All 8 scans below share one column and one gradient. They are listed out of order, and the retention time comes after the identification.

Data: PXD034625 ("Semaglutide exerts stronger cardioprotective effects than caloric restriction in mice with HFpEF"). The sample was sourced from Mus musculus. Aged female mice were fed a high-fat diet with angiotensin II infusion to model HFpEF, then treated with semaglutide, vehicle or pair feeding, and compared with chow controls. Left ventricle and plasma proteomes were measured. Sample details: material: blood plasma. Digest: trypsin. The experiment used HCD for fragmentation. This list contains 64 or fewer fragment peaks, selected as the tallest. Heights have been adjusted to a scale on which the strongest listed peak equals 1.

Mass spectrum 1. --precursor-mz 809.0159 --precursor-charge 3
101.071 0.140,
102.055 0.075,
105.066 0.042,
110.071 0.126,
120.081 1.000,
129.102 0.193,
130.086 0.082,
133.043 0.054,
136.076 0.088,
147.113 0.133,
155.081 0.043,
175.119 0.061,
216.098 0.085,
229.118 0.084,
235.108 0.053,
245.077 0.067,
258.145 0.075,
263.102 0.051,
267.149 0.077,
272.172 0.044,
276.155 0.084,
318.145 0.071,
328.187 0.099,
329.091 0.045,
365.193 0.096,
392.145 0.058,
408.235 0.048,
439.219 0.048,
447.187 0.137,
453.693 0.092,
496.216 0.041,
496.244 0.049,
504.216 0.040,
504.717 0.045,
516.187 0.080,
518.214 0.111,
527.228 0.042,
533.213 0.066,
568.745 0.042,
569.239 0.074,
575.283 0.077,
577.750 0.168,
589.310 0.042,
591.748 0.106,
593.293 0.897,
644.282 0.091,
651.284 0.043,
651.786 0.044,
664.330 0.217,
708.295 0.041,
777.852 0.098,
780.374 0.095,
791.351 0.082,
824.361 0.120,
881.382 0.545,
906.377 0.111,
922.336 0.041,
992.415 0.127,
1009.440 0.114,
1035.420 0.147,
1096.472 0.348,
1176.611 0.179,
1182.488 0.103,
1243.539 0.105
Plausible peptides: {"INHC(+47.98)KFDEFFSQGC(+57.02)APGYEK": "85%"}
Peak identities:
- 101.071: imm Q
- 102.055: imm E
- 110.071: imm H
- 120.081: imm F
- 129.102: y1-H2O
- 130.086: y1-NH3
- 133.043: imm C(cam)
- 136.076: imm Y
- 147.113: y1
- 155.081: int PG
- 216.098: int SQ
- 235.108: int FS
- 245.077: int DE
- 258.145: y2-H2O
- 263.102: int FD
- 276.155: y2
- 318.145: int PGY
- 365.193: b3
- 392.145: int FDE
- 439.219: y3
- 447.187: int PGYE
- 453.693: b7 2+
- 496.216: y9-H2O 2+
- 496.244: y4
- 516.187: b4
- 518.214: b8 2+
- 575.283: y5-H2O
- 591.748: b9 2+
- 593.293: y5
- 644.282: b5
- 664.330: y6
- 791.351: b6
- 824.361: y7
- 881.382: y8
- 906.377: b7
- 992.415: y9-NH3
- 1009.440: y9
- 1035.420: b8
- 1096.472: y10
- 1182.488: b9
- 1243.539: y11
Eluted at 38.2 min

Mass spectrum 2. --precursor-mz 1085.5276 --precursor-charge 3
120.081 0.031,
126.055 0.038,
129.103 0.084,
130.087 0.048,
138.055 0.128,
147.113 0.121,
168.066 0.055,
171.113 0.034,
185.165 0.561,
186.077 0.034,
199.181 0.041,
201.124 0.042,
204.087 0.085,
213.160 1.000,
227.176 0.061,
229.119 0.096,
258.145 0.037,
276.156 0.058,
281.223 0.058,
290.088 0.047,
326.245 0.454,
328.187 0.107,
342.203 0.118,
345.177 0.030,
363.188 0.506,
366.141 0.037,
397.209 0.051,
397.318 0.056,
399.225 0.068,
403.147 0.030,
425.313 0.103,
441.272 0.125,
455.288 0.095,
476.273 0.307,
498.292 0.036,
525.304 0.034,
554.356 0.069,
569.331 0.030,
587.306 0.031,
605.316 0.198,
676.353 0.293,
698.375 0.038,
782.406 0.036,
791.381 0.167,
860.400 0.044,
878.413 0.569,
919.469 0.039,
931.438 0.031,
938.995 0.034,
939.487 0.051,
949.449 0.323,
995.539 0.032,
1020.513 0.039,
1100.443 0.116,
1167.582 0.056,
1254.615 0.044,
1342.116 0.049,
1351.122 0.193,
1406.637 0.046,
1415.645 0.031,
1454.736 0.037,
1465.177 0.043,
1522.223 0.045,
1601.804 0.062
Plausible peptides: {"VLIVEPEGIKQEHTFSSLFC(+47.98)ASDAEISEK": "90%"}
Peak identities:
- 120.081: imm F
- 129.103: y1-H2O
- 130.087: y1-NH3
- 147.113: y1
- 171.113: int GI
- 185.165: a2
- 199.181: int LI-CO
- 201.124: int SL
- 213.160: b2
- 227.176: int LI
- 229.119: int VE
- 258.145: y2-H2O
- 276.156: y2
- 326.245: b3
- 342.203: int IVE
- 345.177: y3-H2O
- 363.188: y3
- 397.209: int PEGI
- 397.318: a4
- 403.147: int SDAE
- 425.313: b4
- 455.288: int LIVE
- 476.273: y4
- 525.304: int PEGIK
- 554.356: b5
- 587.306: y5-H2O
- 605.316: y5
- 676.353: y6
- 791.381: y7
- 860.400: y8-H2O
- 878.413: y8
- 931.438: y9-H2O
- 938.995: b17-H2O 2+
- 939.487: b17-NH3 2+
- 949.449: y9
- 995.539: b18-H2O 2+
- 1100.443: y10
- 1342.116: y24-H2O 2+
- 1351.122: y24 2+
- 1406.637: y25-H2O 2+
- 1415.645: y25 2+
- 1465.177: y26 2+
Eluted at 54.6 min

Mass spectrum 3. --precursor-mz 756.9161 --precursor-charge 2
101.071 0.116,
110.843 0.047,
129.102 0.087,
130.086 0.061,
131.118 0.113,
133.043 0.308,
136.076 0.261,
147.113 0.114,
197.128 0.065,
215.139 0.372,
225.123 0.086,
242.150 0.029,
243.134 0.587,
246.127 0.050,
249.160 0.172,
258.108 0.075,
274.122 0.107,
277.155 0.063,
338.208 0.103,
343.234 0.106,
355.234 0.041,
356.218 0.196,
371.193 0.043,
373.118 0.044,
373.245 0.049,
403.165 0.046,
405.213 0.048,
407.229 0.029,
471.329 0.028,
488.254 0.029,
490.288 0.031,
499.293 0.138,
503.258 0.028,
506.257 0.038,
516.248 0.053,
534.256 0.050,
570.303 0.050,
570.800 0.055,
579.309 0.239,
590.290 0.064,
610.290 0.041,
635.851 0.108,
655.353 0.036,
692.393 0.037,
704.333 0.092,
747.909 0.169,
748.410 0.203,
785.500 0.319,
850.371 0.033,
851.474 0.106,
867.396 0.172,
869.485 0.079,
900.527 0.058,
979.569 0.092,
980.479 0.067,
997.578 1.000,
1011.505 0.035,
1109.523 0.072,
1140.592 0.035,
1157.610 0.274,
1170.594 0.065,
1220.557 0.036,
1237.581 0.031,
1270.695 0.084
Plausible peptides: {"ELLC(+57.02)PDGTRKPVK": "99%"}
Peak identities:
- 129.102: y1-H2O
- 130.086: y1-NH3
- 133.043: imm C(cam)
- 147.113: y1
- 197.128: int PV
- 215.139: a2
- 225.123: b2-H2O
- 243.134: b2
- 246.127: int LC(+57.02)-CO
- 274.122: int LC(+57.02)
- 338.208: b3-H2O
- 343.234: y3
- 356.218: b3
- 373.118: int C(+57.02)PD
- 471.329: y4
- 488.254: a4
- 490.288: y9-H2O 2+
- 499.293: y9 2+
- 516.248: b4
- 570.303: y10-H2O 2+
- 570.800: y10-NH3 2+
- 579.309: y10 2+
- 635.851: y11 2+
- 655.353: int PDGTRK
- 692.393: y12 2+
- 747.909: precursor-H2O 2+
- 748.410: precursor-H2O 2+ M+1
- 785.500: y7
- 900.527: y8
- 979.569: y9-H2O
- 997.578: y9
- 1140.592: y10-NH3
- 1157.610: y10
- 1170.594: b10
- 1270.695: y11
Eluted at 27.1 min

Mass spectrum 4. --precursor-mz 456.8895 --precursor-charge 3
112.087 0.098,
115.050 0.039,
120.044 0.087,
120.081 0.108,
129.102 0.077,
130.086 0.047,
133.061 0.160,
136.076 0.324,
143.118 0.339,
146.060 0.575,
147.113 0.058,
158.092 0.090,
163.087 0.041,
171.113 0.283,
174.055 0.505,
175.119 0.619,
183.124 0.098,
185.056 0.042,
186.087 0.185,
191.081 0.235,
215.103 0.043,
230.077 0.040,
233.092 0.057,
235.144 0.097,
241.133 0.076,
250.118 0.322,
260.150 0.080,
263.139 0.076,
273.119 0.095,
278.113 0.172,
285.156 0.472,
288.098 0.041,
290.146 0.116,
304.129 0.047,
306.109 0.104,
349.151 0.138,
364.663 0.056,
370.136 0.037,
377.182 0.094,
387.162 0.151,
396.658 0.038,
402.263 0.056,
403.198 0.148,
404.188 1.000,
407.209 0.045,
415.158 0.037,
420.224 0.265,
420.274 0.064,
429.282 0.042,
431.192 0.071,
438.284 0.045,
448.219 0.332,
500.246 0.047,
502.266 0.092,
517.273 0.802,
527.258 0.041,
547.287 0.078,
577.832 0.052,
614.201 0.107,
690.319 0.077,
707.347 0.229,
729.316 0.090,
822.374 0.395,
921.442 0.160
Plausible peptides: {"VANYVDW(+3.99)INDR": "90%"}
Peak identities:
- 112.087: imm R-NH3
- 136.076: imm Y
- 143.118: a2
- 158.092: y1-NH3
- 171.113: b2
- 175.119: y1
- 186.087: int AN
- 215.103: int VD
- 230.077: int ND
- 235.144: int YV-CO
- 250.118: int NY-CO
- 263.139: int YV
- 273.119: y2-NH3
- 278.113: int NY
- 285.156: b3
- 290.146: y2
- 306.109: int DW(+3.99)
- 349.151: int ANY
- 377.182: int NYV
- 387.162: y3-NH3
- 404.188: y3
- 420.224: a4
- 431.192: b4-NH3
- 448.219: b4
- 500.246: y4-NH3
- 517.273: y4
- 547.287: b5
- 690.319: y5-NH3
- 707.347: y5
- 822.374: y6
- 921.442: y7
Eluted at 38.3 min

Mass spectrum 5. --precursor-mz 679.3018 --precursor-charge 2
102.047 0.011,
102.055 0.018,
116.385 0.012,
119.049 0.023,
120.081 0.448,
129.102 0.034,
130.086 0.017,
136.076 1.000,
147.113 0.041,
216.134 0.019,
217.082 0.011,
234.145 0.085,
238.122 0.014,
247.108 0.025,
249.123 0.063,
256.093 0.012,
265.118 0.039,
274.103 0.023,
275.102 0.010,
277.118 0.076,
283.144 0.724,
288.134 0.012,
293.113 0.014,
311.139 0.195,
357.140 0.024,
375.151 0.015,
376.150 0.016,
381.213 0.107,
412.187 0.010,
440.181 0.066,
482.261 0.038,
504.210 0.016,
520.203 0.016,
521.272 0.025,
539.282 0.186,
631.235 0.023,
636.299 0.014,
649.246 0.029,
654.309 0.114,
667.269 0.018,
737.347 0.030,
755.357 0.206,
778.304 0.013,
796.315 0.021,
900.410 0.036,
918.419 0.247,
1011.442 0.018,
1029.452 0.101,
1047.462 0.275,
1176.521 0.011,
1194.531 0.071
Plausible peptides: {"YFEYTDGTFSK": "99%"}
Peak identities:
- 102.055: imm E
- 120.081: imm F
- 129.102: y1-H2O
- 130.086: y1-NH3
- 136.076: imm Y
- 147.113: y1
- 216.134: y2-H2O
- 217.082: int TD
- 234.145: y2
- 247.108: int YT-H2O
- 249.123: int TF
- 256.093: int TDG-H2O
- 265.118: int YT
- 274.103: int TDG
- 275.102: int EY-H2O
- 277.118: int FE
- 283.144: a2
- 293.113: int EY
- 311.139: b2
- 375.151: int TDGT
- 381.213: y3
- 412.187: a3
- 440.181: b3
- 482.261: y4
- 521.272: y5-H2O
- 539.282: y5
- 636.299: y6-H2O
- 654.309: y6
- 737.347: y7-H2O
- 755.357: y7
- 900.410: y8-H2O
- 918.419: y8
- 1029.452: y9-H2O
- 1047.462: y9
- 1176.521: y10-H2O
- 1194.531: y10
Eluted at 43.7 min

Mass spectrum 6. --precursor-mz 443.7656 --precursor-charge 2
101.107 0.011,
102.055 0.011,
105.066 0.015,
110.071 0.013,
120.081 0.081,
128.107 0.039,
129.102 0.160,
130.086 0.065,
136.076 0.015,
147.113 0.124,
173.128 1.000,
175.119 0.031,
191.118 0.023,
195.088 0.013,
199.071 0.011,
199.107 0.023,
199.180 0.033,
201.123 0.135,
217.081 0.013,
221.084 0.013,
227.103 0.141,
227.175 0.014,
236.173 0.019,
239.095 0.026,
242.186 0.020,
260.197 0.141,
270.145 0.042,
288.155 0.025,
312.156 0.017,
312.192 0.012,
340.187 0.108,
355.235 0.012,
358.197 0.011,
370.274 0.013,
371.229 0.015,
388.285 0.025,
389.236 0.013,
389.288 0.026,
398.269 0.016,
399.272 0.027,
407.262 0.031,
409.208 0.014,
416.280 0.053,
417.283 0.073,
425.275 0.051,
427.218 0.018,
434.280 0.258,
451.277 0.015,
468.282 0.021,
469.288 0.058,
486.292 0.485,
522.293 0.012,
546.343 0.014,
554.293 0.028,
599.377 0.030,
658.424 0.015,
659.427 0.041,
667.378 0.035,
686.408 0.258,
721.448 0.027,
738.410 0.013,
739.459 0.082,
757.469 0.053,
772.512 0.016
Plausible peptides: {"SISIPELK": "99%"}
Peak identities:
- 101.107: imm K
- 102.055: imm E
- 129.102: y1-H2O
- 130.086: y1-NH3
- 147.113: y1
- 173.128: a2
- 199.107: int PE-CO
- 201.123: b2
- 227.103: int PE
- 242.186: y2-H2O
- 260.197: y2
- 270.145: b3-H2O
- 288.155: b3
- 340.187: int IPE
- 371.229: y3-H2O
- 389.236: y3
- 427.218: int SIPE
- 468.282: y4-H2O
- 486.292: y4
- 599.377: y5
- 686.408: y6
Eluted at 36.8 min

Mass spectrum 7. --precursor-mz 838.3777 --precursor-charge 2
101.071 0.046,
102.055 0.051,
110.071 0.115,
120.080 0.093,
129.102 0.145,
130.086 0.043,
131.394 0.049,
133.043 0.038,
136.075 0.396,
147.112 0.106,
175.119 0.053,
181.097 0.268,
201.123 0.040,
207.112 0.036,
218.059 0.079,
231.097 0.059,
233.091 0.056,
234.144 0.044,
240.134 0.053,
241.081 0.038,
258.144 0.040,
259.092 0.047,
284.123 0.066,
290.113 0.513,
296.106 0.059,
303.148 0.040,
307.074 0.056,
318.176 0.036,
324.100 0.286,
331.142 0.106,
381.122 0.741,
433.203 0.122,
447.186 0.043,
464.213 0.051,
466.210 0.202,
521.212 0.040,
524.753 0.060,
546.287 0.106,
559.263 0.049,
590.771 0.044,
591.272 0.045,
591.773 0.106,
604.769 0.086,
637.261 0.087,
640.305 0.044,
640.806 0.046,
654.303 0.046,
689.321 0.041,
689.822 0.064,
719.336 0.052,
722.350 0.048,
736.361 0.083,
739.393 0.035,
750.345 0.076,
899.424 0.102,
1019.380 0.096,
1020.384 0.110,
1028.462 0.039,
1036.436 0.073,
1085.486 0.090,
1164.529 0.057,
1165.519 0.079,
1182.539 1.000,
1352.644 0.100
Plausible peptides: {"YC(+57.02)GLPGEYW(+3.99)LGNDK": "90%"}
Peak identities:
- 102.055: imm E
- 129.102: y1-H2O
- 130.086: y1-NH3
- 133.043: imm C(cam)
- 136.075: imm Y
- 147.112: y1
- 218.059: int C(+57.02)G
- 284.123: int PGE
- 296.106: a2
- 324.100: b2
- 331.142: int C(+57.02)GL
- 381.122: b3
- 433.203: y4
- 447.186: int PGEY
- 546.287: y5
- 591.773: y10 2+
- 637.261: int PGEYW(+3.99)
- 719.336: y6-NH3
- 736.361: y6
- 750.345: int PGEYW(+3.99)L
- 899.424: y7
- 1028.462: y8
- 1085.486: y9
- 1164.529: y10-H2O
- 1165.519: y10-NH3
- 1182.539: y10
- 1352.644: y12
Eluted at 43.4 min

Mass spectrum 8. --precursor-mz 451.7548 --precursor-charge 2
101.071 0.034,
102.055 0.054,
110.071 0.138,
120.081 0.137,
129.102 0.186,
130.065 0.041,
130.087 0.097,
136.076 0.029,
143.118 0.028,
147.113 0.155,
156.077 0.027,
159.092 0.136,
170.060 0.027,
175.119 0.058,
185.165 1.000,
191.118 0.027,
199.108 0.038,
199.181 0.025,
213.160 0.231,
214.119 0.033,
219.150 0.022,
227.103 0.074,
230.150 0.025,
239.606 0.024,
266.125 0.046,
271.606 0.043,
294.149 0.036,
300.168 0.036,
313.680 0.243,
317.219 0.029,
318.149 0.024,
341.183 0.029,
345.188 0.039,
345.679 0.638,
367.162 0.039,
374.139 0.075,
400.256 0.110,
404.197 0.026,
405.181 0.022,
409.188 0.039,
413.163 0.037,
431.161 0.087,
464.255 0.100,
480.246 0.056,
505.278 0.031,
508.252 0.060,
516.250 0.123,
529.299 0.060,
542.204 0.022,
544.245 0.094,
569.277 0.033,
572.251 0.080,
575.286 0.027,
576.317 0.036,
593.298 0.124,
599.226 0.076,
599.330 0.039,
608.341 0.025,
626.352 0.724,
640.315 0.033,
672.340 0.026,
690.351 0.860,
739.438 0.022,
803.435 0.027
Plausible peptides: {"VLPEM(+15.99)GIK": "99%"}
Peak identities:
- 102.055: imm E
- 129.102: y1-H2O
- 130.087: y1-NH3
- 147.113: y1
- 185.165: a2
- 199.108: int PE-CO
- 213.160: b2
- 227.103: int PE
- 313.680: y6-CH4SO 2+
- 317.219: y3
- 318.149: int M(+15.99)GI
- 345.679: y6 2+
- 374.139: int PEM(+15.99)
- 400.256: y4-CH4SO
- 431.161: int PEM(+15.99)G
- 464.255: y4
- 529.299: y5-CH4SO
- 544.245: int PEM(+15.99)GI
- 575.286: y5-H2O
- 593.298: y5
- 626.352: y6-CH4SO
- 672.340: y6-H2O
- 690.351: y6
- 739.438: y7-CH4SO
- 803.435: y7
Eluted at 17.6 min